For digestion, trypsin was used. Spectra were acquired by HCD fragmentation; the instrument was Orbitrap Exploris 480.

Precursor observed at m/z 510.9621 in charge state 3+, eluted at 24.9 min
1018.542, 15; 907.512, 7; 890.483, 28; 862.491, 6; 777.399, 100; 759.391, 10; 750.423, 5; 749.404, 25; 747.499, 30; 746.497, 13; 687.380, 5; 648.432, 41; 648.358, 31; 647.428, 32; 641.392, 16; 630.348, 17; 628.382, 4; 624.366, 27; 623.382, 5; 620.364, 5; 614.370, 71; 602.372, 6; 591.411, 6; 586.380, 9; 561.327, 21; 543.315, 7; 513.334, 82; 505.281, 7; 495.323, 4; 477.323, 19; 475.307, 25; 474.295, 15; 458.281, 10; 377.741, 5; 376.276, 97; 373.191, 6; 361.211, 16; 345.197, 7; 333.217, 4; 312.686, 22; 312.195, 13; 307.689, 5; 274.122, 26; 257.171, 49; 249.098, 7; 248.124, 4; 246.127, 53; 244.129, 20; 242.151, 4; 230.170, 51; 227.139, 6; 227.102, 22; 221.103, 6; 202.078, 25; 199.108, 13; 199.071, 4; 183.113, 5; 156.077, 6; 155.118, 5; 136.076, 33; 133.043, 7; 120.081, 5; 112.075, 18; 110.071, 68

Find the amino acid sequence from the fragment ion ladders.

The precursor's neutral mass is 1529.864 Da, given m/z 510.9621 and charge 3+.

We read the y series from the C-terminus, starting from water plus a proton (19.018):
y1 376.276: +357.258 = K(+229.16)
y2 513.334: +137.058 = H
y3 641.392: +128.058 = Q
MH+ - last y ion: 889.48 = an unassigned stretch

We read the b series from the N-terminus, starting from a proton (1.007):
b1 361.211: +360.204 = M with the terminal +229.16
b2 474.295: +113.084 = L/I
b3 561.327: +87.032 = S
b4 648.358: +87.031 = S
b5 777.399: +129.041 = E
b6 890.483: +113.084 = L/I
b7 1018.542: +128.059 = Q
From the final b ion to the full peptide (MH+, water subtracted): 494.32 = a gap that could be H + K(+229.16)

The peptide matched here is [TMT6plex]-MLSSELQHK[TMT6plex]; its mass is calculated as 1529.864 Da. The steps do not tell L from I, so the letters chosen there are not shown by the ladders.

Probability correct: 0.99
Assigned peaks: 777.399: b5, 376.276: y1, 513.334: y2, 110.071: H immonium, 230.170: tag ion, 257.171: y2^2, 648.358: b4, 890.483: b6, 624.366: y3-NH3, 749.404: a5, 312.686: y3-NH3^2, 561.327: b3, 630.348: b4-H2O, 361.211: b1, 641.392: y3, 1018.542: b7, 474.295: b2, 759.391: b5-H2O, 505.281: p-NH3^3, 543.315: b3-H2O, 862.491: a6, 623.382: y3-H2O, 620.364: a4, 377.741: y4^2, 242.151: int. LQ, 495.323: y2-H2O, 333.217: a1